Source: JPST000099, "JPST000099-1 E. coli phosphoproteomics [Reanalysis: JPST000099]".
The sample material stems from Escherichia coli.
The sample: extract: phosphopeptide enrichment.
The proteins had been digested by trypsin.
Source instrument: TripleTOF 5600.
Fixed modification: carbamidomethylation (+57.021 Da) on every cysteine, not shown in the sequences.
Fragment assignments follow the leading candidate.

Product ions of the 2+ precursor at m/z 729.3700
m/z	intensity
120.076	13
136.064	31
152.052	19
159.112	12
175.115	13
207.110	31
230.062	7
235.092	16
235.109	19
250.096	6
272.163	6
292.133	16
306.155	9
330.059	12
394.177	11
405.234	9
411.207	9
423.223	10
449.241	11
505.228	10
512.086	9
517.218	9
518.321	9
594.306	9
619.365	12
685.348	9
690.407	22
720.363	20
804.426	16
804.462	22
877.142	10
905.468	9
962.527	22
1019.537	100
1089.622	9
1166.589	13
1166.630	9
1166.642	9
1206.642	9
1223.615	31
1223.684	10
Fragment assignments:
- a2, 207.11
- b2, 235.11
- b3, 292.13
- y2, 306.16
- y3, 405.23
- y4, 518.32
- y5, 619.37
- y6, 690.41
- precursor-H2O(2+), 720.36
- y7, 804.43
- y9, 962.53
- y10, 1019.54
- y11, 1166.59
- y12, 1223.62
What it could be:
#1 SFGFGGTNATLVMR [99%]
Calculated mass: 1456.7133 Da | Precursor error: +8.3 ppm | Matched intensity: 51% | Species: Escherichia coli | Specificity: one end was not made by the enzyme | Order not shown by the fragments: S1-F2, G6-T7, M13-R14